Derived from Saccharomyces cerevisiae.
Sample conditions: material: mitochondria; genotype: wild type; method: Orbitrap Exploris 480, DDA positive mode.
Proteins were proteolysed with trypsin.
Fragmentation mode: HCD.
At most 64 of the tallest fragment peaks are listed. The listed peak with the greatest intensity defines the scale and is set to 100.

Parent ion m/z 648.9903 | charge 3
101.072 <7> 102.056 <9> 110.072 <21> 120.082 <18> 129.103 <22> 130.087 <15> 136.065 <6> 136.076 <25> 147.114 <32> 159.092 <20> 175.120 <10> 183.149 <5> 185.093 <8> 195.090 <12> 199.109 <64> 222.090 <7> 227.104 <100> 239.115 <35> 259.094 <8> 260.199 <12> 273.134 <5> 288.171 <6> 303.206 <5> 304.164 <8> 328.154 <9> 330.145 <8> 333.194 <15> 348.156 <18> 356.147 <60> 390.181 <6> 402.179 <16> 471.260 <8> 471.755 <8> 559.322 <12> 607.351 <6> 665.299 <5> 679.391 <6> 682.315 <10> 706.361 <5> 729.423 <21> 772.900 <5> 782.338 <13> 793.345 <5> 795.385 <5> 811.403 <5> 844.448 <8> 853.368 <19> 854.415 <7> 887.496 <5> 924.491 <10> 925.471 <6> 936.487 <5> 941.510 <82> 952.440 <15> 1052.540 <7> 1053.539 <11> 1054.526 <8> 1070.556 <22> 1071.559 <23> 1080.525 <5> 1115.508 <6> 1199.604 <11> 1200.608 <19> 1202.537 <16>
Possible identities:
#1 THYPVFHQMEGATIWK (fairly high, 90%)
Mods: none
Molecular formula: C91H129N23O23S
Precursor error: +7.1 ppm
Explained intensity: 24%
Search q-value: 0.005
Organism: Saccharomyces cerevisiae
Residues whose order the peaks leave open: T1-H2, P4-I14
Fragment ions: 101.072 -> imm(Q); 102.056 -> imm(E); 110.072 -> imm(H); 120.082 -> imm(F); 129.103 -> y1-18; 130.087 -> y1-17; 136.076 -> imm(Y); 147.114 -> y1; 159.092 -> imm(W); 239.115 -> b2; 333.194 -> y2; 402.179 -> b3